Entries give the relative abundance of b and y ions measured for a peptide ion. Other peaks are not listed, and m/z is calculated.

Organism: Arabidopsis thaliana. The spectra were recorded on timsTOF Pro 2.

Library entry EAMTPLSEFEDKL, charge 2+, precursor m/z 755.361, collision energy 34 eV
332.127	64	b3+
433.175	67	b4+
530.228	56	b5+
643.312	31	b6+
730.344	44	b7+
780.377	94	y6+
859.387	32	b8+
867.409	24	y7+
980.494	8	y8+
1077.546	100	y9+
1178.594	37	y10+
1309.634	42	y11+

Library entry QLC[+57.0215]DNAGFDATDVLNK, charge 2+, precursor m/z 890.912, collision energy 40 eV
374.240	100	y3+
402.181	56	b3+
473.308	51	y4+
517.208	75	b4+
588.335	82	y5+
631.250	54	b5+
689.383	50	y6+
702.288	29	b6+
760.420	71	y7+
875.447	99	y8+
1022.515	65	y9+
1079.537	37	y10+
1150.574	18	y11+
1379.644	70	y13+